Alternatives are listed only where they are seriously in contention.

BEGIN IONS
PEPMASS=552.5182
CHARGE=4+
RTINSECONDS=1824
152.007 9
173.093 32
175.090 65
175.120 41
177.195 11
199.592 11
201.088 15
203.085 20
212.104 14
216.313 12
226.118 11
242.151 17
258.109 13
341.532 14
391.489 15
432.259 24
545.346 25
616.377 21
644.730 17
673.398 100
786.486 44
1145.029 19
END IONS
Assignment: MAEQDNKEAQEM[Oxidation]IGALKER (confidence 80%); M[Oxidation]AEQDNKEAQEMIGALKER (confidence 10%)
Protein match: Cytospin-A (SPECC1L, Q69YQ0)
Residues: 522-540
Species: Homo sapiens
Fragment assignments (best match): y6 673.398, a2 175.090, y7 786.486, y1 175.120, internal AE-CO 173.093, y4 545.346, y3 432.259, y5 616.377, b2 203.085, internal IGA 242.151, internal AE 201.088, internal EQ 258.109

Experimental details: Origin (species): Homo sapiens. Recorded for this sample: material: primary hepatic stellate cells; treatment: vehicle (PBS); time: 1 h; extract: anti-His tag co-immunoprecipitation. The proteins were cleaved with trypsin. Instrument = Orbitrap Fusion; fragmentation = HCD.